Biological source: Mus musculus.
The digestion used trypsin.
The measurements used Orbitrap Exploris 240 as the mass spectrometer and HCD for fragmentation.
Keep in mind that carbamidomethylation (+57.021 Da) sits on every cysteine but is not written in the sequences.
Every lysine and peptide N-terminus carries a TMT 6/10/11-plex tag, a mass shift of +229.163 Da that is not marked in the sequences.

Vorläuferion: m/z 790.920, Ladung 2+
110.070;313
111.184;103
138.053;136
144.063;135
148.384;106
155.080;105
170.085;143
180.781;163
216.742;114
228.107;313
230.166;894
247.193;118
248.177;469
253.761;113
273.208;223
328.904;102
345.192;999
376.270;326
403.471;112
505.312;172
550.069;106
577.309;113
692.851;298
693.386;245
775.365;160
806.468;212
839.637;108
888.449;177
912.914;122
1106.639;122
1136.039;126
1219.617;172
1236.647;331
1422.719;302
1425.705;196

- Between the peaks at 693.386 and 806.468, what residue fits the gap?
  The peaks are 113.082 apart, matching leucine or isoleucine (L/I) with residue mass 113.084.

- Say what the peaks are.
  376.270 = y1 +K, 505.312 = y2 +E, 693.386 = y4 +ST, 806.468 = y5 +I, 1236.647 = y9, 345.192 = b1 +N[+0.9840], 775.365 = b5, 888.449 = b6 +I, 1219.617 = y9-17, 230.166 = tag ion

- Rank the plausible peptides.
  N[+0.9840]QSSQISTEK - almost certain

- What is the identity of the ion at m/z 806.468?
  The ion observed at m/z 806.468 is y5. It represents the last 5 residues (ISTEK), charge 1+.

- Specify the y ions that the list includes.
  y1, y2, y4, y5 and y9.

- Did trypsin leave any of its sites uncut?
  No missed cleavages.

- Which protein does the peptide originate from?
  Rho-associated protein kinase 2 (Rock2, P70336), residues 547 to 556.